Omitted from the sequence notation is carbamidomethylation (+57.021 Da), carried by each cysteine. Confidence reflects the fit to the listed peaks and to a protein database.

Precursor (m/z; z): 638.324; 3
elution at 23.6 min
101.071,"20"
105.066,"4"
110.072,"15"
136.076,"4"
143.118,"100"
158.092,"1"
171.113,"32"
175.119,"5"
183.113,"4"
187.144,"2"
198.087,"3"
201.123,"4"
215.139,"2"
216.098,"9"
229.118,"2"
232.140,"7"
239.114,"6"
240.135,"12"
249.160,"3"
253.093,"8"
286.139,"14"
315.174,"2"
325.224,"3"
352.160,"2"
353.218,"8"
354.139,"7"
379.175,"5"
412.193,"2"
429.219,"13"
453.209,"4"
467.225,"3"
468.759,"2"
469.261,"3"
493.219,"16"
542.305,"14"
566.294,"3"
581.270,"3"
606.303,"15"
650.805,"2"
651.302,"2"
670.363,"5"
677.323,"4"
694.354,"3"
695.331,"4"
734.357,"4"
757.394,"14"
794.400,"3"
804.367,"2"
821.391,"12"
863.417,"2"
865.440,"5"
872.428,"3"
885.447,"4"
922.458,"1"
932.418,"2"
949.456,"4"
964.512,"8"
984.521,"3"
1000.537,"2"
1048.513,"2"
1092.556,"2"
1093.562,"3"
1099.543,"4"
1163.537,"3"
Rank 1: GLSILT[+27.9949]HDVQSQLNM[+15.9949]GR (more likely than not, 80%); else other (less likely, 20%)
Precursor neutral mass: 1911.950 Da
Fragment assignments:
101.071,"20" = immonium Q
105.066,"4" = ?
110.072,"15" = immonium H
136.076,"4" = ?
143.118,"100" = a2
158.092,"1" = y1-NH3
171.113,"32" = b2
175.119,"5" = y1
183.113,"4" = int LS-H2O
187.144,"2" = ?
198.087,"3" = int QS-H2O
201.123,"4" = int LS
215.139,"2" = ?
216.098,"9" = int QS
229.118,"2" = ?
232.140,"7" = y2
239.114,"6" = ?
240.135,"12" = b3-H2O
249.160,"3" = ?
253.093,"8" = int HD
286.139,"14" = ?
315.174,"2" = y3-CH4SO
325.224,"3" = ?
352.160,"2" = int HDV
353.218,"8" = b4-H2O
354.139,"7" = ?
379.175,"5" = y3
412.193,"2" = ?
429.219,"13" = y4-CH4SO
453.209,"4" = ?
467.225,"3" = ?
468.759,"2" = ?
469.261,"3" = ?
493.219,"16" = y4
542.305,"14" = y5-CH4SO
566.294,"3" = ?
581.270,"3" = ?
606.303,"15" = y5
650.805,"2" = y11++
651.302,"2" = y11++ isotope
670.363,"5" = y6-CH4SO
677.323,"4" = ?
694.354,"3" = ?
695.331,"4" = ?
734.357,"4" = y6
757.394,"14" = y7-CH4SO
794.400,"3" = ?
804.367,"2" = y7-NH3
821.391,"12" = y7
863.417,"2" = y15-NH3++
865.440,"5" = b8
872.428,"3" = ?
885.447,"4" = y8-CH4SO
922.458,"1" = ?
932.418,"2" = y8-NH3
949.456,"4" = y8
964.512,"8" = b9
984.521,"3" = y9-CH4SO
1000.537,"2" = ?
1048.513,"2" = y9
1092.556,"2" = b10
1093.562,"3" = b10 isotope
1099.543,"4" = y10-CH4SO
1163.537,"3" = y10

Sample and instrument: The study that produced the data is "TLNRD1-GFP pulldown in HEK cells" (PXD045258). Biological source: Homo sapiens. Conditions of this sample: strain: HEK293T; material: cell lysate; genotype: transient expression of GFP-TLNRD1; treatment: GFP-TLNRD1 bait; medium: DMEM with 10% fetal bovine serum; extract: GFP-Trap pulldown. Proteins were cut into peptides with trypsin. Instrument and fragmentation method: Orbitrap Fusion Lumos, HCD.